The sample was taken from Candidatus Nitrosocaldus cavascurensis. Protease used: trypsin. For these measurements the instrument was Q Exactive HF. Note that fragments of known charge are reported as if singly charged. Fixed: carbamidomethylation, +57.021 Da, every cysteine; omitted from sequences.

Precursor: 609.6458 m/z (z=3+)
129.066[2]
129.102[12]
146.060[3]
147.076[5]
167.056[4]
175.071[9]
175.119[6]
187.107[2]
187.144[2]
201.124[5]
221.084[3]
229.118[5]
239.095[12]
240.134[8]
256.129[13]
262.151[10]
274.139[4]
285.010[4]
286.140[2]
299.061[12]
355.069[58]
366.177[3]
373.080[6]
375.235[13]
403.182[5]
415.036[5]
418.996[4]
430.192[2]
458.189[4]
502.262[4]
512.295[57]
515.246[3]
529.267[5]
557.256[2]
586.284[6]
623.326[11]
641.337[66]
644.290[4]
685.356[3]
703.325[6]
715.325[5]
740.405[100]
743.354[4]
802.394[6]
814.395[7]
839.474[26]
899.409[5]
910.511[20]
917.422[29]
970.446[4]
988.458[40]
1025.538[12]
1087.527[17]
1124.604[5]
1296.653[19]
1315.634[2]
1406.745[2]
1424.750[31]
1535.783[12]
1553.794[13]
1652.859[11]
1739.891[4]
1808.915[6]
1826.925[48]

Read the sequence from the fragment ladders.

The precursor ion (m/z 609.6458, charge 3+) has a neutral mass of 1825.916 Da.

Take water plus a proton (19.018) as the start and read the y series from the C-terminus:
y1 175.119: +156.101 = R
y2 262.151: +87.032 = S
y3 375.235: +113.084 = L/I
y4 512.295: +137.060 = H
y5 641.337: +129.042 = E
y6 740.405: +99.068 = V
y7 839.474: +99.069 = V
y8 910.511: +71.037 = A
y9 1025.538: +115.027 = D
y10 1124.604: +99.066 = V
y12 1296.653: +172.049 = possibly D + G (order not shown)
y13 1424.750: +128.097 = K
y14 1553.794: +129.044 = E
y15 1652.859: +99.065 = V
y16 1739.891: +87.032 = S
Subtract the last y ion from the whole peptide (MH+): 87.03 = S

Take a proton (1.007) as the start and read the b series from the N-terminus:
b2 175.071: +174.064 = a mass that would fit S + S
b3 274.139: +99.068 = V
b4 403.182: +129.043 = E
b? 703.325: +300.143 = an open gap
b? 802.394: +99.069 = V
b? 917.422: +115.028 = D
b? 988.458: +71.036 = A
b? 1087.527: +99.069 = V
b? 1315.634: +228.107 = possibly D + L/I, or E + V, or M + P (order not shown)

Sequence with mass gaps: SSVEK{172.049}VDAVVEHLSR. L is written for L/I.

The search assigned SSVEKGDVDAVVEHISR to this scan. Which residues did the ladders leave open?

172.049 Da is GD, whose residues add up to 172.048.
Calculated mass 1825.917 Da; observed 1825.916 Da.

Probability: 0.99
Peak assignments: 147.076 a2, 175.071 b2, 175.119 y1, 187.107 internal SV, 201.124 internal IS, 229.118 internal VE, 256.129 b3-H2O, 262.151 y2, 274.139 b3, 286.140 b6-NH3 2+, 366.177 internal VEH, 375.235 y3, 403.182 b4, 430.192 internal EKGD, 512.295 y4, 623.326 y5-H2O, 641.337 y5, 703.325 b7, 740.405 y6, 802.394 b8, 839.474 y7, 899.409 b9-H2O, 910.511 y8, 917.422 b9, 970.446 b10-H2O, 988.458 b10, 1025.538 y9, 1087.527 b11, 1124.604 y10, 1296.653 y12, 1315.634 b13, 1406.745 y13-H2O, 1424.750 y13, 1535.783 y14-H2O, 1553.794 y14, 1652.859 y15, 1739.891 y16, 1826.925 p